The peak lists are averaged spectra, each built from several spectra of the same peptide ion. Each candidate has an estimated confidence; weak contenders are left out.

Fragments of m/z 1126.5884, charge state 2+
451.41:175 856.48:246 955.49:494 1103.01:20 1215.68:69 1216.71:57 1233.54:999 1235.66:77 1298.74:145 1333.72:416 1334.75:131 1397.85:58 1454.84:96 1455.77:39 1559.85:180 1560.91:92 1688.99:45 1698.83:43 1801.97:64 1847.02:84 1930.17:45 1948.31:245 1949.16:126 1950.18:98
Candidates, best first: {"[iTRAQ8plex]-TSAEYVYDVPEGWK[iTRAQ8plex]": "very high, 99%"}
Modifications: an iTRAQ 8-plex tag on the N-terminus and an iTRAQ 8-plex tag on K14; Elemental formula: C90[13C]14H154N22[15N]2O31; Calculated mass: 2251.1622 Da; Matched intensity: 62%; Backbone bonds with an ion: 7 of 13; From protein: Thylakoid lumenal 19 kDa protein, chloroplastic (At3g63540, P82658); Order taken from the database: S2-A3, Y7-D8, V9-W13
Ion assignments:
y1	451.41
b5	856.48
b6	955.49
b8-18	1215.68
b8-18 iso1	1216.71
b8	1233.54
y10	1559.85
y10 iso1	1560.91
y11	1688.99
b13	1801.97
y13	1847.02

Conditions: Species: Arabidopsis thaliana. Fragmentation was done with CID. Fragment masses are of low resolution, good to about 0.5 m/z.